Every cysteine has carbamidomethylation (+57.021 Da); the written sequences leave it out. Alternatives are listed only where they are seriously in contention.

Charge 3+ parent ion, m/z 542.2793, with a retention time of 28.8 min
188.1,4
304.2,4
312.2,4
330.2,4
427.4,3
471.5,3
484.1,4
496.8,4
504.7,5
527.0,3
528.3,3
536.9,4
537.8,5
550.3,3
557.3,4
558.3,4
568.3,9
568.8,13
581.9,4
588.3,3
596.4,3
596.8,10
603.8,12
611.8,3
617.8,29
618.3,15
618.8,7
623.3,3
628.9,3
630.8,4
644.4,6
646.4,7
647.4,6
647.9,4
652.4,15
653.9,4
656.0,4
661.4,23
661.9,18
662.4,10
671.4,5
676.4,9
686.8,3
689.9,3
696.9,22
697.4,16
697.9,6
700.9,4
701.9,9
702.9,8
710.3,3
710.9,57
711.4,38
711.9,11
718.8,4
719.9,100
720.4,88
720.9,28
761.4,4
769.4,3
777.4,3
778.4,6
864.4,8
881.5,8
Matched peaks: 304.2 -> y2 +VW, 761.4 -> y6, 646.4 -> y11 2+, 719.9 -> y12 2+ +F, 769.4 -> y13 2+ +V, 676.4 -> b6, 777.4 -> b7 +T, 864.4 -> b8 +S, 496.8 -> b9 2+ +K, 596.8 -> b11 2+ +VT, 661.4 -> b12 2+ +E, 710.9 -> b13 2+ +V, 652.4 -> b12-H2O 2+, 701.9 -> b13-H2O 2+
Peptide: SVFDRATSKVTEVW (99%)
Monoisotopic mass: 1623.8257 Da
Error: -5.9 ppm
Matched intensity: 35%
Backbone bonds with an ion: 10 of 13
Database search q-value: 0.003
Organism: Homo sapiens
Measured neutral mass: 1623.816 Da
Order not fixed by the main ion series: D4-A6, V10-T11

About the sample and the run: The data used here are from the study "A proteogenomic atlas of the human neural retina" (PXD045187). The sample was prepared from Homo sapiens. Recorded for this sample: material: neural retina; clinical group: healthy (no visual impairment). Digestion protease: chymotrypsin. Mass spectrometer used: timsTOF Pro 2. The fragment scans are low resolution (about ±0.5 m/z).